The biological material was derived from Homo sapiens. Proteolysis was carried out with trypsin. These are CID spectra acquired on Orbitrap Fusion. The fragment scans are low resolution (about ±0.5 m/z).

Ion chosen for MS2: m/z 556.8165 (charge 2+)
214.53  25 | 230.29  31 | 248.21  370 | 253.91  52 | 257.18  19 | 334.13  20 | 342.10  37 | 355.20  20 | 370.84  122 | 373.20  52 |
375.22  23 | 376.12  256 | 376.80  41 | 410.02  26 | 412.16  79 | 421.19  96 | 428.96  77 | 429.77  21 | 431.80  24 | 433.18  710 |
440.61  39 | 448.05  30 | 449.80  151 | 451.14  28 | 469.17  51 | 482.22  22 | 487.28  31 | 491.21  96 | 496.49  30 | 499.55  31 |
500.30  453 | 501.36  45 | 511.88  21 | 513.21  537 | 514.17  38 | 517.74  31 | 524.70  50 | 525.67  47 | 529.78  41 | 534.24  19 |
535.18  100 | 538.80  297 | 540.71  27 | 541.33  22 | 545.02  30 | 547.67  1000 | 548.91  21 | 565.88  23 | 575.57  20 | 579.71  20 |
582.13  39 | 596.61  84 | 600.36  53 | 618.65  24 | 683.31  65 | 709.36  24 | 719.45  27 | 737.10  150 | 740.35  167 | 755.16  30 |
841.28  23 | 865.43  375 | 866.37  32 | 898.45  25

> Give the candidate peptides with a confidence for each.
[Acetyl]-ATGTGK[Acetyl]HK[TMT6plex]
Estimated confidence: almost certain

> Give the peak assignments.
m/z 253.91: b3-H2O
m/z 370.84: y4++
m/z 373.20: b4
m/z 376.12: y1
m/z 421.19: y5++
m/z 449.80: y6++
m/z 491.21: y7-H2O++
m/z 500.30: y7++
m/z 513.21: y2
m/z 514.17: y2 isotope
m/z 547.67: prec-H2O++
m/z 582.13: b6-H2O
m/z 683.31: y3
m/z 737.10: b7
m/z 740.35: y4
m/z 898.45: y6

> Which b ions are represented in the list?
b4 and b7.

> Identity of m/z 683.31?
That's y3 at m/z 683.31, in other words the last 3 residues (KHK), charge 1+.